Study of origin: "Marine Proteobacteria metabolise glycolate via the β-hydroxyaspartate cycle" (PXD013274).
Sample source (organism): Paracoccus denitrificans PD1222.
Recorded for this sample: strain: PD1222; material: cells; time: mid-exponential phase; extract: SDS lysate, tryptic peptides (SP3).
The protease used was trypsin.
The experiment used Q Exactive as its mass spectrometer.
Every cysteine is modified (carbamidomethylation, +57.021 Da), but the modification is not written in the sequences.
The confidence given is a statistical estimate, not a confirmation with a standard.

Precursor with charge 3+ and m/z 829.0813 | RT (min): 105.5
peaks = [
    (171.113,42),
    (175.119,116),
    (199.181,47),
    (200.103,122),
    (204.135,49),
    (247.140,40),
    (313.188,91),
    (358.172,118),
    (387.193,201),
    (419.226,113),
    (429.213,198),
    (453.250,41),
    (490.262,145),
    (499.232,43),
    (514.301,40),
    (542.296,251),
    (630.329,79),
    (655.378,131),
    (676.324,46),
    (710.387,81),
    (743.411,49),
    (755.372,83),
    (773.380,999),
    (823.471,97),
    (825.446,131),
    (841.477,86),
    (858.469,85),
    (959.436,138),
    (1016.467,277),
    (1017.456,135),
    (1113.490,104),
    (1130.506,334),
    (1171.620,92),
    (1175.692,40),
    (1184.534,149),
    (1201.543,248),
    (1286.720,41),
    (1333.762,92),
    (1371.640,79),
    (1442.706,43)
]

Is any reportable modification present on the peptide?
None.

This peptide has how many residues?
Residue count: 27.

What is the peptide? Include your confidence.
1. ASAQAIISVMAAGIANGGEPGEASGQK, 99%

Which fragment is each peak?
internal-GI at 171.113, internal-AQ at 200.103, internal-QAI at 313.188, b4 at 358.172, y8^2 at 387.193, y4 at 419.226, b5 at 429.213, y5 at 490.262, a6 at 514.301, b6 at 542.296, b7 at 655.378, y7 at 676.324, y8-H2O at 755.372, y8 at 773.380, b9-H2O at 823.471, b9 at 841.477, y10 at 959.436, y11 at 1016.467, y12-NH3 at 1113.490, y12 at 1130.506, b13 at 1171.620, y13 at 1201.543, y15 at 1371.640

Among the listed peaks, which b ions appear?
b4, b5, b6, b7, b9 and b13.